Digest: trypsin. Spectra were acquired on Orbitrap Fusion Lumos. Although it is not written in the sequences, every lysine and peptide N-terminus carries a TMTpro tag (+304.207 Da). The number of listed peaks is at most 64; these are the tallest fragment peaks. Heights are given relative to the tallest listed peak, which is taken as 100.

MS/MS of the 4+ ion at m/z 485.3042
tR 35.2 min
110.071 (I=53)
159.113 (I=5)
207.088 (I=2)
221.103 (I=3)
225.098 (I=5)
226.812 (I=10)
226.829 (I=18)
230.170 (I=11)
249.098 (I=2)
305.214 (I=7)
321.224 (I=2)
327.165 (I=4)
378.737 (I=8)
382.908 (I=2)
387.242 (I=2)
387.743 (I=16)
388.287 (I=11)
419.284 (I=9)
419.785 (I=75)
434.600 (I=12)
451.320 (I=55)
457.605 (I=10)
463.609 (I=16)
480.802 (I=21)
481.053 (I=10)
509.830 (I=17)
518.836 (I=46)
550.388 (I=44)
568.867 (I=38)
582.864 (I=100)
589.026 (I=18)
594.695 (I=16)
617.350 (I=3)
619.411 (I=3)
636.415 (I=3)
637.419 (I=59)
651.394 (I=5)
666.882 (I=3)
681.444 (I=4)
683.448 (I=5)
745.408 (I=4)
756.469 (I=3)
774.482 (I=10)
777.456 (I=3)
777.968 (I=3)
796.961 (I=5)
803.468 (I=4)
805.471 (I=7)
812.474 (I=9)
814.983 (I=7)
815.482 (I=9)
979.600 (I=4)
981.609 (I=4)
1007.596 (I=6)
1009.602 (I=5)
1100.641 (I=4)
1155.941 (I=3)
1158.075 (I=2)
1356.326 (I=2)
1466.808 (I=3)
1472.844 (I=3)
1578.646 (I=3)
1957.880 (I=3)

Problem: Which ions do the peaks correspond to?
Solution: y(1) +K 451.32; y(2) +V 550.39; y(3) +S 637.42; y(4) +H 774.48; y(4)²⁺ 387.74; y(7) +PTQ 1100.64; b(2)²⁺ +TK 419.79; b(4)²⁺ +PT 518.84; b(5)²⁺ +Q 582.86; b(6)²⁺ +H 651.39; b(6)³⁺ 434.60; b(7)³⁺ +S 463.61; y(3)-H2O 619.41; y(4)-H2O 756.47; y(4)-H2O²⁺ 378.74; b(4)-H2O²⁺ 509.83; p-H2O⁴⁺ 480.80; internal-HS-H2O 207.09; internal-HS 225.10; internal-PTQ 327.17; H immonium 110.07; cleaved tag 305.21; p-H2O⁴⁺ 13C 481.05

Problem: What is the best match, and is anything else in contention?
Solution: TKPTQHSVK
Posterior probability: 0.99

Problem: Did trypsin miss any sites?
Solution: None were missed.

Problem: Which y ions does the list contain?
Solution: y1, y2, y3, y4 and y7.

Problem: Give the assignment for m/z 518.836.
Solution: m/z 518.836 represents b(4)²⁺, namely the first 4 residues (TKPT), charge 2+.

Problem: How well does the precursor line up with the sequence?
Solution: Referenced to the computed m/z of 485.3043, the error is -0.1 ppm.